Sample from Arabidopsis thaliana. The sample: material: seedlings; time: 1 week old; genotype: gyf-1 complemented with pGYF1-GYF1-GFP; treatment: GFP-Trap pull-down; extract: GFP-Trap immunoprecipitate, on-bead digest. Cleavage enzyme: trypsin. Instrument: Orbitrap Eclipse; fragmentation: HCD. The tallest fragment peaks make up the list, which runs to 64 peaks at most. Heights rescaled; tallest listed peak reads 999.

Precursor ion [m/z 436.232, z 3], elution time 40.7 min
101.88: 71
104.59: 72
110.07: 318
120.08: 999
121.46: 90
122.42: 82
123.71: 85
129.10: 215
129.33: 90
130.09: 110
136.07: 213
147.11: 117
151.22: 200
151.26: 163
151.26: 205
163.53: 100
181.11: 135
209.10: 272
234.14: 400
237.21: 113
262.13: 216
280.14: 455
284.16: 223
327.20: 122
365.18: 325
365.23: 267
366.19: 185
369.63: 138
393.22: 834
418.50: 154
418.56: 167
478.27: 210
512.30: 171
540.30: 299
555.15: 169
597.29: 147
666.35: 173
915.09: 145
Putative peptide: HAALFTSTIMSK (0.99)
Formula: C58H95N15O17S
Bond coverage: 9 of 11
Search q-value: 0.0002
From protein: Thiamine thiazole synthase, chloroplastic (THI1, Q38814)
Species: Arabidopsis thaliana
Order not fixed by the main ion series: H1-A2, S7-T8
Annotated peaks:
| m/z | ion |
|---|---|
| 110.07 | Imm-H |
| 120.08 | Imm-F |
| 129.10 | y1-H2O |
| 130.09 | y1-NH3 |
| 147.11 | y1 |
| 181.11 | a2 |
| 209.10 | b2 |
| 234.14 | y2 |
| 262.13 | b3-H2O |
| 280.14 | b3 |
| 365.18 | y3 |
| 365.23 | a4 |
| 393.22 | b4 |
| 478.27 | y4 |
| 512.30 | a5 |
| 540.30 | b5 |
| 666.35 | y6 |